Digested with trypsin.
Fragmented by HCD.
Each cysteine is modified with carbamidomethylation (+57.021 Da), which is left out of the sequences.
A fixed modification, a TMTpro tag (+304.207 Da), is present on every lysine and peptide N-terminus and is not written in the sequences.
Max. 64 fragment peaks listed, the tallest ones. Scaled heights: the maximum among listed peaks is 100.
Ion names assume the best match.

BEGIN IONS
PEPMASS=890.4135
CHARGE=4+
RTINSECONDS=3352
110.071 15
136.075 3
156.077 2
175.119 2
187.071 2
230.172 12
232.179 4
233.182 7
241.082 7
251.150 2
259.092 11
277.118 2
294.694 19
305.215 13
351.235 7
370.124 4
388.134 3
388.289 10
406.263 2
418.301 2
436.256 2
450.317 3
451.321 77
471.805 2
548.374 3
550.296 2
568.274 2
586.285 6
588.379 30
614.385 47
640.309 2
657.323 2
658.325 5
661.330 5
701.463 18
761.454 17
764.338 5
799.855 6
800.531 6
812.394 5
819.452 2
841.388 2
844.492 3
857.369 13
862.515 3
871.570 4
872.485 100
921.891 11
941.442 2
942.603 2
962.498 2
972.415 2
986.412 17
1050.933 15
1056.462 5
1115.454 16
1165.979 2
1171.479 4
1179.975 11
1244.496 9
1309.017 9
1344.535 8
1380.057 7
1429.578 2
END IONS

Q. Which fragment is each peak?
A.
451.321 y1 +K
588.379 y2 +H
294.694 y2 2+
701.463 y3 +L
351.235 y3 2+
800.531 y4 +V
871.570 y5 +A
942.603 y6 +A
471.805 y6 2+
436.256 b1 +M
550.296 b2 +N
812.394 b4 +FD
941.442 b5 +E
1056.462 b6 +D
1171.479 b7 +D
764.338 b10 2+ +REA
799.855 b11 2+ +A
857.369 b12 2+ +D
921.891 b13 2+ +E
986.412 b14 2+ +E
1050.933 b15 2+ +E
1115.454 b16 2+ +E
1179.975 b17 2+ +E
1244.496 b18 2+ +E
1309.017 b19 2+ +E
1344.535 b20 2+ +A
1380.057 b21 2+ +A
1429.578 b22 2+ +V
187.071 AD internal
241.082 EE-H2O internal
251.150 LH internal
259.092 EE internal
370.124 EEE-H2O internal
388.134 EEE internal
110.071 immonium H
305.215 whole tag

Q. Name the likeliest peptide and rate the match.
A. MNFDEDDREAADEEEEEEEAAVLHK
Match confidence: very high

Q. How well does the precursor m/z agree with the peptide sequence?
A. Calculated m/z: 890.4132; error: +0.3 ppm.

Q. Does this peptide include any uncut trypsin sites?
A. Yes, 1; the enzyme did not cut after R8.